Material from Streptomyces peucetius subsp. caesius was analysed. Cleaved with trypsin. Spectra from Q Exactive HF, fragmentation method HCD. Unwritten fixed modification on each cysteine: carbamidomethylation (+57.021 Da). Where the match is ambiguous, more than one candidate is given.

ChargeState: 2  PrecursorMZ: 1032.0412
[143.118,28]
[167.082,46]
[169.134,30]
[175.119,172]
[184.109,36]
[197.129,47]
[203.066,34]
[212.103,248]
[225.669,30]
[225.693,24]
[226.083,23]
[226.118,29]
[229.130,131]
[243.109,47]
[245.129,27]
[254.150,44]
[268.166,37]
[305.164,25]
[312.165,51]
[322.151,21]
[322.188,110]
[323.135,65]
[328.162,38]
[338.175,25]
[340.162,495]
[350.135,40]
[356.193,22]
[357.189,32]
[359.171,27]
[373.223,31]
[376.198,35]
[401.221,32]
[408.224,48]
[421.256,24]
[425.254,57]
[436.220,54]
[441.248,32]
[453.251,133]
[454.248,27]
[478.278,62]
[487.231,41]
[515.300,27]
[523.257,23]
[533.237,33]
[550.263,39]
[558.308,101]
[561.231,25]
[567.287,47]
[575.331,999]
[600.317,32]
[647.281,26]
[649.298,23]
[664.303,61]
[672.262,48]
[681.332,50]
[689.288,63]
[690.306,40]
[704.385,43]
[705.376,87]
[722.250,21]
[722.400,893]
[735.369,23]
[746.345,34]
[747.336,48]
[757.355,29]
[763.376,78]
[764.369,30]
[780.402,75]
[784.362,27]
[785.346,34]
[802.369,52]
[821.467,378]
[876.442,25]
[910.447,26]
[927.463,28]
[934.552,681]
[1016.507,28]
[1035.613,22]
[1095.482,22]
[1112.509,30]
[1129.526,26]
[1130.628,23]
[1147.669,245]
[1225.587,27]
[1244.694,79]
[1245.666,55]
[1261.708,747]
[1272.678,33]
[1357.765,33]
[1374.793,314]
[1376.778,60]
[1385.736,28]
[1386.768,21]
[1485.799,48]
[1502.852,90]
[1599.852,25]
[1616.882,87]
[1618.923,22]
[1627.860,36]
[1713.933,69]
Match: SDFPNQINNVLVFPGVFR
Estimated probability: 0.99
PTMs: none; Formula: C96H143N25O26; Calculated monoisotopic mass: 2062.0636 Da; Precursor mass error: +2.1 ppm; Explained intensity: 76%; Backbone bonds with an ion: 15 of 17; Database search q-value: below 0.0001; Observed mass: 2062.068 Da; Residues the ladder does not order: S1-D2, N9-V10
Matched peaks:
175.12	y1
322.19	y2
421.26	y3
478.28	y4
575.33	y5
722.40	y6
821.47	y7
934.55	y8
1147.67	y10
1261.71	y11
1374.79	y12
1502.85	y13
1616.88	y14
1713.93	y15
203.07	b2
350.14	b3
561.23	b5
689.29	b6
802.37	b7
1129.53	b10
305.16	y2-NH3
558.31	y5-NH3
705.38	y6-NH3
1130.63	y10-NH3
1357.77	y12-NH3
1599.85	y14-NH3
672.26	b6-NH3
784.36	b7-H2O
785.35	b7-NH3
1112.51	b10-NH3
1225.59	b11-NH3
533.24	a5
184.11	PN-CO internal
212.10	PN internal
243.11	NQ internal
245.13	FP internal
254.15	PGV internal
328.16	NNV internal
340.16	PNQ internal
356.19	NQI internal
359.17	FPN internal
401.22	VFPG internal
441.25	INNV internal
487.23	FPNQ internal
567.29	PNQIN internal
681.33	PNQINN internal